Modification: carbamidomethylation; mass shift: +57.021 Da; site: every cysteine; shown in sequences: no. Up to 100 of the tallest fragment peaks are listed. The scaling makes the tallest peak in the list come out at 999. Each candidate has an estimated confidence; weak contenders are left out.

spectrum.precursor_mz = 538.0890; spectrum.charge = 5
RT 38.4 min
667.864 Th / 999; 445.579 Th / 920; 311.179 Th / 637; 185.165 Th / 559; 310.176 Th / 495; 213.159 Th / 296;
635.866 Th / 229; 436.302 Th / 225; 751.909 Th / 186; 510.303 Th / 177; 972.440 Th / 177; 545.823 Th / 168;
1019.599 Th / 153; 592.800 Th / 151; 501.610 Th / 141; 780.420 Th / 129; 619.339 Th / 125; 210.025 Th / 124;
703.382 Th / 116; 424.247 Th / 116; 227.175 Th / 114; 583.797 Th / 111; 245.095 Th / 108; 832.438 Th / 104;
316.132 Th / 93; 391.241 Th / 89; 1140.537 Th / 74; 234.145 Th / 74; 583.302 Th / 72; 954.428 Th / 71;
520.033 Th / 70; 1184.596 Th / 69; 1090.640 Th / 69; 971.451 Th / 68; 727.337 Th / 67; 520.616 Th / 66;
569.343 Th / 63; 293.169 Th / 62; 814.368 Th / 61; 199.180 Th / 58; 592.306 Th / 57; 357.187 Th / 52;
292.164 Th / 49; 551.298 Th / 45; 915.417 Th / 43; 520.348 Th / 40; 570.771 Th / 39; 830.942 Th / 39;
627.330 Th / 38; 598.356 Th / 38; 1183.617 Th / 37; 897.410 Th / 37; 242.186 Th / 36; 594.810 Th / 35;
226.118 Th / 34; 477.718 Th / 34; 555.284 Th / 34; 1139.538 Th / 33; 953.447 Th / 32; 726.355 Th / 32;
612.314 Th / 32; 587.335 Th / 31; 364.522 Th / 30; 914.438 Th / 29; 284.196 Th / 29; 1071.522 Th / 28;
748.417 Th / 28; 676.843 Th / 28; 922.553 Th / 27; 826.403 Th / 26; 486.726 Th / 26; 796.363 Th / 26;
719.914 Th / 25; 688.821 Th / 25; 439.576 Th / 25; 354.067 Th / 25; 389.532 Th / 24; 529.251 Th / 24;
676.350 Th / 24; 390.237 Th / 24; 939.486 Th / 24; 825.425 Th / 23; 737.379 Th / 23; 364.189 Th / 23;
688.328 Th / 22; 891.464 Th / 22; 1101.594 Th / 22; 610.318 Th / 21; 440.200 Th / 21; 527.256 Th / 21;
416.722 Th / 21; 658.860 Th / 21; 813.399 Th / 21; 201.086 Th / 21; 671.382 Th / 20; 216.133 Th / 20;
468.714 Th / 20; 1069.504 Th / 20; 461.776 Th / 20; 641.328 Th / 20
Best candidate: IVAERPGTN[+0.9840]STGPAPM[+15.9949]APPRAPGPLSK [60%] or IVAERPGTNSTGPAPM[+15.9949]APPRAPGPLSK as its M+1 isotope [25%]
Deamidation and a 13C precursor both add about 1 Da.
From protein: Transcription intermediary factor 1-beta (TRIM28, Q13263); Species: Homo sapiens
Peak identities (top candidate):
185.165	a2
201.086	int(AE)
213.159	b2
216.133	y2-H2O
226.118	int(GPA)
234.145	y2
245.095	int(PM[+15.9949])
284.196	b3
316.132	int(APM[+15.9949])
357.187	int(AER)
445.579	y13+++
461.776	y9++
501.610	y15+++
510.303	y10++
520.616	y16+++
545.823	y11++
555.284	b11-H2O++
569.343	b5
583.302	y18+++
583.797	b12-H2O++
592.800	b12++
598.356	y6
619.339	y12++
635.866	y13-CH4SO++
641.328	b13++
658.860	y13-H2O++
667.864	y13++
671.382	y14-CH4SO++
676.843	b14++
703.382	y14++
719.914	y15-CH4SO++
748.417	y16-CH4SO++
751.909	y15++
780.420	y16++
825.425	y25+++
830.942	y17++
922.553	y9
939.486	b9
1019.599	y10
1090.640	y11
1184.596	b12

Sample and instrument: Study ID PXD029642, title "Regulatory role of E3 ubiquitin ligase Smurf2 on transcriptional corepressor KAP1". The specimen is from Homo sapiens. Sample details: strain: HEK293T; material: cells; genotype: FLAG-KAP1 overexpression. Digested with trypsin. Instrument used: Q Exactive. Fragmentation used: HCD.